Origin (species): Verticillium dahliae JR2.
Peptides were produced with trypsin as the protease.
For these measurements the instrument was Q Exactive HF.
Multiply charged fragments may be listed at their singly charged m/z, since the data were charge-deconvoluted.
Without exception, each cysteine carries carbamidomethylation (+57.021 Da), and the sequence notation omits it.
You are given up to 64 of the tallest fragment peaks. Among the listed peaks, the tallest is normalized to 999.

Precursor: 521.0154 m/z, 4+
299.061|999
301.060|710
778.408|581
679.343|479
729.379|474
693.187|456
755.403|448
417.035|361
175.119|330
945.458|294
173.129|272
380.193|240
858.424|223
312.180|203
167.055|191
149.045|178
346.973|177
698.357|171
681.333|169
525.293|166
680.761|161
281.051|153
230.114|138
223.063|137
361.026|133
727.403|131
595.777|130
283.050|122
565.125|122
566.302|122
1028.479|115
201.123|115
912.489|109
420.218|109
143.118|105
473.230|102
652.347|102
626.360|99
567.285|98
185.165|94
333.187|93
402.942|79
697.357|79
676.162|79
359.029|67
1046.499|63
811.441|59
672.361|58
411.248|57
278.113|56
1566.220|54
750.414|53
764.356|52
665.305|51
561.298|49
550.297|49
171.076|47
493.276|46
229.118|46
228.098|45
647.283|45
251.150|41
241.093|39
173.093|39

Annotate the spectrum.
[(175.119, "y1"), (312.180, "y2"), (380.193, "b3"), (411.248, "y3"), (473.230, "y8++"), (493.276, "b4"), (525.293, "y4"), (550.297, "b5"), (595.777, "y11++"), (672.361, "y5"), (679.343, "b6"), (729.379, "y6"), (750.414, "a7"), (778.408, "b7"), (858.424, "y7"), (945.458, "y8"), (1028.479, "y9-H2O"), (1046.499, "y9")]

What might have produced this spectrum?
LEHIGEVIGSTSEGFNVHR
Reliability: 99%

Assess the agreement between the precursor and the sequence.
Calc. m/z 521.0157, error -0.6 ppm.